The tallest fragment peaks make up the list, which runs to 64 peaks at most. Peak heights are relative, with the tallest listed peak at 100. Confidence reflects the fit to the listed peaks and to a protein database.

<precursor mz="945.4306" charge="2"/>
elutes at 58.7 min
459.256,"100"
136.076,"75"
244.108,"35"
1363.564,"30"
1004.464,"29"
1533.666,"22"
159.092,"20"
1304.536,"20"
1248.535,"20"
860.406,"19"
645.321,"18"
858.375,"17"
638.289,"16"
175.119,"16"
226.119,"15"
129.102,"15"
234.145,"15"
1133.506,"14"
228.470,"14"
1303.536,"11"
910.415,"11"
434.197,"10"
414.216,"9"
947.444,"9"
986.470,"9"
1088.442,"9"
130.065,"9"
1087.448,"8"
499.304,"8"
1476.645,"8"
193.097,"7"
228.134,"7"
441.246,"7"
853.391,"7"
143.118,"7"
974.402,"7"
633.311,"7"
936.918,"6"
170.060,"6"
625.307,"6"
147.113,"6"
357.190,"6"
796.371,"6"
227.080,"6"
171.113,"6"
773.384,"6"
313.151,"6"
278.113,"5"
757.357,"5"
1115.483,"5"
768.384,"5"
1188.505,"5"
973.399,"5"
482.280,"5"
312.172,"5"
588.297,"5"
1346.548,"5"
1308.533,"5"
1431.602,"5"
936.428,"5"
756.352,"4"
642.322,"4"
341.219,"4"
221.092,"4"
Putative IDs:
- WGLGLDDEGSSQGEPQSK (near certain)
Mods: none
Monoisotopic mass: 1888.8439 Da
Error: +1.5 ppm
Matched intensity: 58%
Bond coverage: 15 of 17
Protein: CREB-binding protein (CREBBP, Q92793)
Taxon: Homo sapiens
Residues the ladder does not order: W1-G2, P15-Q16
Assignments: 129.102 (y1-H2O), 143.118 (internal GL-CO), 147.113 (y1), 159.092 (immonium W), 171.113 (internal GL), 226.119 (internal PQ), 228.134 (internal GLG), 234.145 (y2), 244.108 (b2), 313.151 (internal PQS), 341.219 (internal GLGL), 357.190 (b3), 414.216 (b4), 441.246 (y4-H2O), 459.256 (y4), 588.297 (y5), 642.322 (b6), 645.321 (y6), 756.352 (y7-NH3), 757.357 (b7), 773.384 (y7), 860.406 (y8), 936.428 (prec-H2O^2), 936.918 (prec-NH3^2), 947.444 (y9), 1004.464 (y10), 1133.506 (y11), 1248.535 (y12), 1363.564 (y13), 1431.602 (b14), 1476.645 (y14), 1533.666 (y15)

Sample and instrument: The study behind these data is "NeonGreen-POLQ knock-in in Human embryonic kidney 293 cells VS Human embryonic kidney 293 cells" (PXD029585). This sample is of Homo sapiens origin. The sample: strain: HEK-293T; material: nuclear extract; extract: mNeonGreen-Trap immunoprecipitation. The digestion used trypsin. Instrument and fragmentation method: Orbitrap Exploris 480, HCD.